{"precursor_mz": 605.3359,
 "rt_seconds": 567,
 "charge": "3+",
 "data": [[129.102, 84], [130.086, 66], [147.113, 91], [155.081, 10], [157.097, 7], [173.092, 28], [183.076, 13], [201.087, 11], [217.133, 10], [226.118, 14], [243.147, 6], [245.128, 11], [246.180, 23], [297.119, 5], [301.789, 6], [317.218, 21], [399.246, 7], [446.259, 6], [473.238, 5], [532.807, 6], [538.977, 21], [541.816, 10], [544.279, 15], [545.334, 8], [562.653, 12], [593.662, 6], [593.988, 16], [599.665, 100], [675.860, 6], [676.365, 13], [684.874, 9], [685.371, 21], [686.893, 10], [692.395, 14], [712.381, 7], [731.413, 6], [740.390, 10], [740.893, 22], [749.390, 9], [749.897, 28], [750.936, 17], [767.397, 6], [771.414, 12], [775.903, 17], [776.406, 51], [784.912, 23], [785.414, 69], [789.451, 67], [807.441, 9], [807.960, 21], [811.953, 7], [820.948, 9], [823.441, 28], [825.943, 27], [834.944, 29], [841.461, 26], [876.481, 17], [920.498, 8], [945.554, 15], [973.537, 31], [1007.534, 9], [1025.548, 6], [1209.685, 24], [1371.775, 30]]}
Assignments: 599.665: p-17^3, 147.113: y1, 129.102: y1-18, 789.451: y7, 130.086: y1-17, 776.406: b14-17^2, 973.537: y9, 1371.775: y12, 173.092: a2, 825.943: b15-17^2, 841.461: b7, 246.180: y2, 784.912: b14^2, 317.218: y3, 775.903: b14-18^2, 876.481: y8, 544.279: int. PFVEA, 692.395: y6, 183.076: b2-18, 676.365: b12-17^2, 201.087: b2, 245.128: int. PF, 217.133: int. PF-28, 740.390: b13-18^2, 1007.534: b9-18, 684.874: b12^2, 749.390: b13^2, 545.334: y5, 920.498: b8-18, 399.246: int. KNR, 1025.548: b9, 675.860: b12-18^2, 446.259: y4, 243.147: int. NK, 297.119: b3-18, 473.238: int. PFVE
Top hit: EANKNRKPSPFVEAVK, 99%
Mods: none | Elemental formula: C80H132N24O24 | Calculated monoisotopic mass: 1812.9846 Da | Matched intensity: 66% | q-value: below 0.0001 | From protein: Ysc84 actin-binding domain-containing protein (SMACR_08560, A0A8S9A4L9) | Location: 339-354 | Taxon: Sordaria macrospora | Precursor neutral mass: 1812.986 Da | Order taken from the database: E1-A2, N3-K4, N5-K7

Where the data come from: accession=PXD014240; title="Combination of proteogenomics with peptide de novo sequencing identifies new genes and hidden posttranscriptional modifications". Sample source (organism): Sordaria macrospora. The sample: strain: R19027 (wild type); genotype: wild type; genome: PRJNA391581; material: mycelium; time: 7 days; medium: BMM liquid medium; method: trypsin digestion, pH 8. Protein cleavage by trypsin.